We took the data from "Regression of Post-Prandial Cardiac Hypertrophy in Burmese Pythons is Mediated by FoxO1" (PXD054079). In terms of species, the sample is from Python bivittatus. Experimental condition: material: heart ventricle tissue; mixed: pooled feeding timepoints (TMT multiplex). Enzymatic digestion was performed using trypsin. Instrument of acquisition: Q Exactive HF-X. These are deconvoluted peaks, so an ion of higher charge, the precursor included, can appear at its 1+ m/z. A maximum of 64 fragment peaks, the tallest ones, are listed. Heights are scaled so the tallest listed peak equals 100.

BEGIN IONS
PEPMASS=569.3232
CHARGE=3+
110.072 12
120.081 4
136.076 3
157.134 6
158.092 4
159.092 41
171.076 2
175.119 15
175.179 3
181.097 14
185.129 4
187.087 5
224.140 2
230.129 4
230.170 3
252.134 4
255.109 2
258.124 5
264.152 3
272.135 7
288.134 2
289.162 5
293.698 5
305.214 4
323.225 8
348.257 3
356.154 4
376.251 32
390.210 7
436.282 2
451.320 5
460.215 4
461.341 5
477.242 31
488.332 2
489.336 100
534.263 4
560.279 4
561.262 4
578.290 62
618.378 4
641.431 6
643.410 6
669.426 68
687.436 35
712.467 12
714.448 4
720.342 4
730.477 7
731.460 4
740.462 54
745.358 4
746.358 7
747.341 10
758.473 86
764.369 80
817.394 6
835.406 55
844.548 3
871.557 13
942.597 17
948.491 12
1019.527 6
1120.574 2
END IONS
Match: [TMTpro]-ALPTALAWTSTNR
Chance of being right: 99%
Elemental formula: C70[13C]7H125N19[15N]2O22 | Calculated mass: 1704.9484 Da | Mass error: -0.3 ppm | Share of listed intensity explained: 86% | Cleavages seen: 12 of 12 | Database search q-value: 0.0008 | Taxon: Python bivittatus | Neutral mass: 1704.948 Da | Order not shown by the fragments: none
Assigned peaks: 157.134 [int. AL-CO], 158.092 [y(1)-NH3], 159.092 [imm W], 175.119 [y(1)], 185.129 [int. AL], 230.129 [int. AW-CO], 258.124 [int. AW], 272.135 [y(2)-NH3], 288.134 [int. WT], 289.162 [y(2)], 305.214 [whole tag], 348.257 [a(1)], 376.251 [b(1)], 390.210 [y(3)], 460.215 [y(4)-NH3], 461.341 [a(2)], 477.242 [y(4)], 489.336 [b(2)], 560.279 [y(5)-H2O], 561.262 [y(5)-NH3], 578.290 [y(5)], 669.426 [b(4)-H2O], 687.436 [b(4)], 730.477 [a(5)], 740.462 [b(5)-H2O], 746.358 [y(6)-H2O], 747.341 [y(6)-NH3], 758.473 [b(5)], 764.369 [y(6)], 817.394 [y(7)-H2O], 835.406 [y(7)], 871.557 [b(6)], 942.597 [b(7)], 948.491 [y(8)], 1019.527 [y(9)], 1120.574 [y(10)]